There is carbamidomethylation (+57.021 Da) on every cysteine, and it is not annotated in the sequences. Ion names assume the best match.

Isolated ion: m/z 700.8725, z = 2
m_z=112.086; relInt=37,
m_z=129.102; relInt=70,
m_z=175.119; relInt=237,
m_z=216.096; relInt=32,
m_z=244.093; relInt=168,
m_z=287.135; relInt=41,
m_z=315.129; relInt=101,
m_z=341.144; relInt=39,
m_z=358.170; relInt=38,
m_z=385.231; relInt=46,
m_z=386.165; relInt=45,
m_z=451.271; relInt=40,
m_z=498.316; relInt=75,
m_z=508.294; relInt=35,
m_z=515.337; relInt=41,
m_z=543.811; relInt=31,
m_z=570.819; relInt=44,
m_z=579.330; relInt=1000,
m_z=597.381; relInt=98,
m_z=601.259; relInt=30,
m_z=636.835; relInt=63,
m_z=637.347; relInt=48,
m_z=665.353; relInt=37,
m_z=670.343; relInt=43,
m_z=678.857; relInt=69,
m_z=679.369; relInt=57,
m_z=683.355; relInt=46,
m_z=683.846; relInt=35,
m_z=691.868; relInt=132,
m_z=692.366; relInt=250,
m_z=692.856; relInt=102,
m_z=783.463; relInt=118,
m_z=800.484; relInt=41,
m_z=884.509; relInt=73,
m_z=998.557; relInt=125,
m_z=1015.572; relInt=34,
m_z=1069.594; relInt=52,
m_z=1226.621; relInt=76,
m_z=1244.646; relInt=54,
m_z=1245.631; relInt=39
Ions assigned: y(1) = 175.119, y(4) = 515.337, y(6) = 800.484, y(7)(2+) = 451.271, y(8) = 1015.572, y(8)(2+) = 508.294, y(9)(2+) = 543.811, y(10)(2+) = 579.330, y(11)(2+) = 636.835, y(12)(2+) = 665.353, b(3) = 244.093, b(4) = 315.129, b(5) = 386.165, b(7) = 601.259, b(12) = 1226.621, y(3)-NH3 = 385.231, y(4)-NH3 = 498.316, y(5)-NH3 = 597.381, y(6)-NH3 = 783.463, y(7)-NH3 = 884.509, y(8)-NH3 = 998.557, y(9)-NH3 = 1069.594, y(10)-NH3(2+) = 570.819, a(3) = 216.096, a(4) = 287.135, a(5) = 358.170, parent-H2O(2+) = 691.868, parent-NH3(2+) = 692.366, Imm-R-NH3 = 112.086
Best match: AGDAANTWVLARR, probability 0.99
Formula: C60H97N21O18
Calculated mass: 1399.7320 Da
Stretches of unproven order: W8-V9, L10-R12

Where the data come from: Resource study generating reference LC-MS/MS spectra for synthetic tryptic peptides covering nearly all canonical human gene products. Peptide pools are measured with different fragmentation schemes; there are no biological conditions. The sample: run type: standard. Precursor fragmentation: HCD. The peptides are synthetic standards.